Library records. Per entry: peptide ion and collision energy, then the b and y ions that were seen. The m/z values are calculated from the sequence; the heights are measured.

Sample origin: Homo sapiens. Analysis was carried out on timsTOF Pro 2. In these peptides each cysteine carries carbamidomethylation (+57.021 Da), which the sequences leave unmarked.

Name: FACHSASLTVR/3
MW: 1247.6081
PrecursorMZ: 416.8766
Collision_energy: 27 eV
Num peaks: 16
302.121 259 b5++
375.235 290 y3
379.143 237 b3
435.743 353 y8++
488.319 360 y4
515.759 149 y9++
516.202 107 b4
551.277 231 y10++
575.351 580 y5
603.234 162 b5
646.388 446 y6
674.271 20 b6
733.420 999 y7
761.304 200 b7
870.479 204 y8
1030.510 187 y9

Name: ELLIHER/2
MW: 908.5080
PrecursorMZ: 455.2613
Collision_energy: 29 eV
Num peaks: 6
304.162 273 y2
356.218 119 b3
441.220 694 y3
554.305 999 y4
667.389 379 y5
780.473 148 y6

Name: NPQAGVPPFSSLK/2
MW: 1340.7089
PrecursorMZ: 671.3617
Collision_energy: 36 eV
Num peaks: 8
411.199 999 b4
678.382 610 y6
775.435 464 y7
874.503 302 y8
931.525 335 y9
1002.562 346 y10
1130.620 362 y11
1227.673 319 y12

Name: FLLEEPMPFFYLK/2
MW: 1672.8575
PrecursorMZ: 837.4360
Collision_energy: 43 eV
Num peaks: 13
261.160 153 b2
374.244 999 b3
423.260 784 y3
503.286 867 b4
570.329 541 y4
717.397 687 y5
814.450 527 y6
860.422 437 b7
945.490 569 y7
1042.543 694 y8
1171.586 971 y9
1300.628 146 y10
1413.712 326 y11

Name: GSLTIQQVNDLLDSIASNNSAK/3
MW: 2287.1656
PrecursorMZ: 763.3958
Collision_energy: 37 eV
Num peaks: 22
258.145 215 b3
305.182 174 y3
359.193 425 b4
419.225 224 y4
472.277 436 b5
533.268 257 y5
600.335 160 b6
620.300 430 y6
674.341 337 y13++
691.337 999 y7
728.394 392 b7
780.897 381 y15++
804.421 395 y8
827.462 229 b8
891.453 356 y9
941.505 28 b9
1006.480 243 y10
1056.532 168 b10
1119.564 290 y11
1169.616 226 b11
1232.648 257 y12
1397.727 201 b13

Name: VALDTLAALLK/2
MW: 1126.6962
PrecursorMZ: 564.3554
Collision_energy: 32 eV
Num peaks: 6
444.318 584 y4
515.355 754 y5
628.439 584 y6
729.487 999 y7
844.514 736 y8
957.598 386 y9

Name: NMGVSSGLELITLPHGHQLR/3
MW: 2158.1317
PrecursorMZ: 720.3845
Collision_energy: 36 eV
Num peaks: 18
303.112 389 b3
374.204 180 y6++
402.181 418 b4
416.262 284 y3
529.796 539 y9++
553.320 313 y4
610.342 794 y5
747.401 372 y6
792.454 698 y14++
835.970 451 y15++
844.454 999 y7
879.487 343 y16++
957.531 376 y18++
957.538 326 y8
988.477 322 b10
1058.585 276 y9
1171.669 289 y10
1284.754 318 y11

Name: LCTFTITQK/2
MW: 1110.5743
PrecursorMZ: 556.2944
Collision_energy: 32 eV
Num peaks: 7
376.219 999 y3
489.303 457 y4
590.351 503 y5
737.419 840 y6
837.417 635 b7
838.467 410 y7
998.498 536 y8

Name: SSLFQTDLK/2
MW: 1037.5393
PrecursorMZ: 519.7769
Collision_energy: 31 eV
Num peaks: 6
375.224 999 y3
604.330 293 y5
751.398 593 y6
779.357 443 b7
864.483 612 y7
951.515 475 y8

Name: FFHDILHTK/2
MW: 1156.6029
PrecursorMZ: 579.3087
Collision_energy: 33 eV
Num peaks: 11
248.160 431 y2
385.219 337 y3
432.203 344 b3
547.230 503 b4
611.388 322 y5
660.314 329 b5
726.414 295 y6
773.398 360 b6
863.473 999 y7
910.457 257 b7
1011.505 216 b8

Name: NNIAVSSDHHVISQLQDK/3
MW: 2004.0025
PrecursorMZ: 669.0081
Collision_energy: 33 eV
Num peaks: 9
262.140 999 y2
342.177 333 b3
534.296 774 y9++
602.825 705 y10++
703.855 463 y12++
796.905 303 y14++
831.457 78 y7
832.424 588 y15++
888.966 156 y16++

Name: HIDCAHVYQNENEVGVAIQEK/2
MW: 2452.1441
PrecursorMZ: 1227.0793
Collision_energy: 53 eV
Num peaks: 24
251.150 439 b2
366.177 431 b3
404.214 705 y3
517.298 877 y4
526.208 175 b4
588.335 762 y5
597.245 301 b5
687.404 572 y6
734.304 999 b6
744.425 576 y7
833.372 980 b7
843.493 770 y8
972.536 351 y9
996.436 732 b8
1086.579 240 y10
1124.494 515 b9
1215.622 275 y11
1238.537 519 b10
1329.664 351 y12
1367.580 286 b11
1457.723 130 y13
1481.623 149 b12
1610.665 175 b13
1620.786 446 y14